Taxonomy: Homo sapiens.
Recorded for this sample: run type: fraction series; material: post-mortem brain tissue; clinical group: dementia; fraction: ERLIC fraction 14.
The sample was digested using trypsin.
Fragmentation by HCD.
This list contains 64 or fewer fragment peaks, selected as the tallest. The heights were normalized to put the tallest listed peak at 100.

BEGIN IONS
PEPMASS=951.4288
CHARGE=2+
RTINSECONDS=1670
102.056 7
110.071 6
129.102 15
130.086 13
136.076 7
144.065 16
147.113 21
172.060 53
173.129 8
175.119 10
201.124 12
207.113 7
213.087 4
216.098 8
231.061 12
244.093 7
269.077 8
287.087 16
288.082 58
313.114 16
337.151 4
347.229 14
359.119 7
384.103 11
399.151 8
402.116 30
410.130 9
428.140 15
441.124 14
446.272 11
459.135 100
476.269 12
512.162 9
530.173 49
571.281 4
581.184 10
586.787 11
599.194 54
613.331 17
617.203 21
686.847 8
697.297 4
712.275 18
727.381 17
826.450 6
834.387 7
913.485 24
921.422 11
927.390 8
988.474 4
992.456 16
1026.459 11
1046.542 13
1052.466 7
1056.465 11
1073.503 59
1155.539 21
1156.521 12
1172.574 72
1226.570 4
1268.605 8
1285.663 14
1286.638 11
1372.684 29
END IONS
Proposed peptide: [+42.0106]-EDDGASIVC[+57.0215]SVNHESLK (0.99)
Modifications: acetylation on the N-terminus and carbamidomethylation on C9 | Chemical formula: C77H124N22O32S | Theoretical neutral mass: 1900.8473 Da | Precursor mass error: -2.2 ppm | Bond coverage: 15 of 16 | Protein: Cell adhesion molecule 3 (CADM3, Q8N126) | Species: Homo sapiens | Order not shown by the fragments: S15-L16
What each peak is: {"102.056": "immonium E", "110.071": "immonium H", "129.102": "y1-H2O", "130.086": "y1-NH3", "144.065": "a1", "147.113": "y1", "172.060": "b1", "173.129": "int SI-CO", "201.124": "int SI", "216.098": "int GAS", "231.061": "int DD", "244.093": "int DGA", "269.077": "b2-H2O", "287.087": "b2", "288.082": "int DDG", "347.229": "y3", "359.119": "int DDGA", "384.103": "b3-H2O", "402.116": "b3", "441.124": "b4-H2O", "459.135": "b4", "476.269": "y4", "512.162": "b5-H2O", "530.173": "b5", "586.787": "y10(2+)", "599.194": "b6-H2O", "613.331": "y5", "617.203": "b6", "686.847": "y12(2+)", "712.275": "b7-H2O", "727.381": "y6", "826.450": "y7", "913.485": "y8", "1056.465": "y9-NH3", "1073.503": "y9", "1155.539": "y10-NH3", "1172.574": "y10", "1285.663": "y11", "1372.684": "y12"}